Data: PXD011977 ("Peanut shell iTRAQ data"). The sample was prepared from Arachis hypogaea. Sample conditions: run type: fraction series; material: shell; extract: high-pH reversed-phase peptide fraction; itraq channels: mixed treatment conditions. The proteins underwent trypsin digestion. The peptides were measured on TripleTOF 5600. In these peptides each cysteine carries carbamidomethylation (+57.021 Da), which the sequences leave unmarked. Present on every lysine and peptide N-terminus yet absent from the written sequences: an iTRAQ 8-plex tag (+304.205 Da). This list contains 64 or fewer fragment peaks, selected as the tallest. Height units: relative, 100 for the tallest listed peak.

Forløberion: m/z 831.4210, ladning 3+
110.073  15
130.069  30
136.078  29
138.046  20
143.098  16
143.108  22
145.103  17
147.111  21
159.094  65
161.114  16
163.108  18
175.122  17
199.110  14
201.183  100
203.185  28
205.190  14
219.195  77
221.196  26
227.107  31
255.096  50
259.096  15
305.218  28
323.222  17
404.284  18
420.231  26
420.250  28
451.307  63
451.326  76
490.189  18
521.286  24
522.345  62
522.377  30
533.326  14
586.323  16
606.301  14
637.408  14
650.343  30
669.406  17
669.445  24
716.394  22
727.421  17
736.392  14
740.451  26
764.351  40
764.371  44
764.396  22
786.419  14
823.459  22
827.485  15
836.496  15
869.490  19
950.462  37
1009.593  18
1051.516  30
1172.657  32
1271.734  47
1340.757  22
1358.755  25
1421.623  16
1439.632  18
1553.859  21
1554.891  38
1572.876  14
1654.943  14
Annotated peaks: y1 +K = 451.326, y2 +A = 522.345, y4 +AF = 740.451, y5 +E = 869.490, b2 +DT = 521.286, b4 +EN = 764.371, b5 +W = 950.462, b6 +T = 1051.516, b10 = 1439.632, b10-H2O = 1421.623, int(WTSD) = 490.189, imm(W) = 159.094
Proposed sequence: DTENWTSDADALEAFAK [99%]
Modified residues: only the fixed ones; Share of listed intensity explained: 25%; Bond coverage: 9 of 16; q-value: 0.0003; Neutral mass: 2491.241 Da; Residues the ladder does not order: D1-T2, E3-N4, S7-D10, A11-L12, A14-F15